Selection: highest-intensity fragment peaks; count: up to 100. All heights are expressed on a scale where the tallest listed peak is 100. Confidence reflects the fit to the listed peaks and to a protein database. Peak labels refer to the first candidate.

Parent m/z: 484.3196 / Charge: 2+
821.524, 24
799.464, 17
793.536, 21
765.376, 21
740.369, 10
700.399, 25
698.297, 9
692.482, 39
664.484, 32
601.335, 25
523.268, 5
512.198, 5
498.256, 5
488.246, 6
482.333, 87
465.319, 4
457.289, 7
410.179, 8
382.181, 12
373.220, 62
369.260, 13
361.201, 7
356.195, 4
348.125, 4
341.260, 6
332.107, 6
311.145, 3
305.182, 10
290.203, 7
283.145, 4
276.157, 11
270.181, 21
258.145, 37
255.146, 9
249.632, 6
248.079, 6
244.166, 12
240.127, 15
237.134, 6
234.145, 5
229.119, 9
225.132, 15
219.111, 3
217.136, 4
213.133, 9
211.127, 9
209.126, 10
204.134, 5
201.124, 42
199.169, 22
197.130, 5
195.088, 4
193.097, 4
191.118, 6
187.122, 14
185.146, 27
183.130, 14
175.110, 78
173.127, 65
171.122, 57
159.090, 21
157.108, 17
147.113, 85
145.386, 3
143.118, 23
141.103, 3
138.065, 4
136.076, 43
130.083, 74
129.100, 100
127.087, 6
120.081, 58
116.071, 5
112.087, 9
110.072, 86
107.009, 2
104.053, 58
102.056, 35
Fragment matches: y1 = 147.113, y2 = 276.157, b3 = 369.260, b5^2 = 290.203, b6 = 692.482, b7 = 821.524, y2-H2O = 258.145, b4-NH3 = 465.319, a6 = 664.484, E immonium = 102.056, R-NH3 immonium = 112.087
Rank 1: RVILPLEK
Probability: 90%
Monoisotopic mass: 966.6226 Da; Precursor mass error: +2.1 ppm; Explained intensity: 18%; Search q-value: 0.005; Residues whose order the peaks leave open: R1-I3, L4-P5

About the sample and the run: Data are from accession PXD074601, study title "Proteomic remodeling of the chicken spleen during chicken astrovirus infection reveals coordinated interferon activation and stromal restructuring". Species of origin: Gallus gallus. Conditions of this sample: strain: specific-pathogen-free White Leghorn; material: spleen; time: 4 days post-infection. Cleavage enzyme: trypsin. Acquired on Q Exactive.